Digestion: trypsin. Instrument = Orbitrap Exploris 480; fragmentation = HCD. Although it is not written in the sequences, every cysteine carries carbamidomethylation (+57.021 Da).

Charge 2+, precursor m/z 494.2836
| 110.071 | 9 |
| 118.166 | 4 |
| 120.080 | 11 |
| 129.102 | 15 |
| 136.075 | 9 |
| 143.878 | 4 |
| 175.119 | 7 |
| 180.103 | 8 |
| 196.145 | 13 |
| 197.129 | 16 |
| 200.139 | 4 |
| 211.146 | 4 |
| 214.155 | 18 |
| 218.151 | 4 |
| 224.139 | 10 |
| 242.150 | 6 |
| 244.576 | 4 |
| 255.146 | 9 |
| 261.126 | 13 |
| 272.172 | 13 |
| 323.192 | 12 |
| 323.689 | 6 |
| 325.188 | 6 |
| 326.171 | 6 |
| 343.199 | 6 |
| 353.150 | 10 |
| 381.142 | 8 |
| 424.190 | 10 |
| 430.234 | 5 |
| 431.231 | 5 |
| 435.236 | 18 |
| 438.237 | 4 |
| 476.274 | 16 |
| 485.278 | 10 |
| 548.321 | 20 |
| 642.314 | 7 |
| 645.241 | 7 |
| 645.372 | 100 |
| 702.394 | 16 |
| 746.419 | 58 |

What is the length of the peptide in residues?
It contains 8 residues.

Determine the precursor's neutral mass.
986.553 Da, the result of (m/z minus 1.00728) times 2.

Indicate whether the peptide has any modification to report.
No, there is none to report.

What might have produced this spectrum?
* QLTPLYPR: high

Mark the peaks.
645.372 = y5+, 746.419 = y6+, 548.321 = y4+, 435.236 = y3+, 214.155 = a2+, 272.172 = y2+, 323.192 = y5++, 485.278 = p-H2O++, 224.139 = b2-H2O+, 255.146 = y2-NH3+, 136.075 = Imm-Y, 175.119 = y1+, 326.171 = b3-NH3+, 343.199 = b3+, 325.188 = b3-H2O+, 242.150 = b2+, 211.146 = internal PL

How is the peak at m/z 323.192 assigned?
The peak at m/z 323.192 belongs to y5++, i.e. the last 5 residues (PLYPR), charge 2+.

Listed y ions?
y1, y2, y3, y4, y5 and y6.

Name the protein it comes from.
Serine--tRNA ligase, mitochondrial (Sars2, D3ZM09), residues 148 to 155.

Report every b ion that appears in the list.
b2 and b3.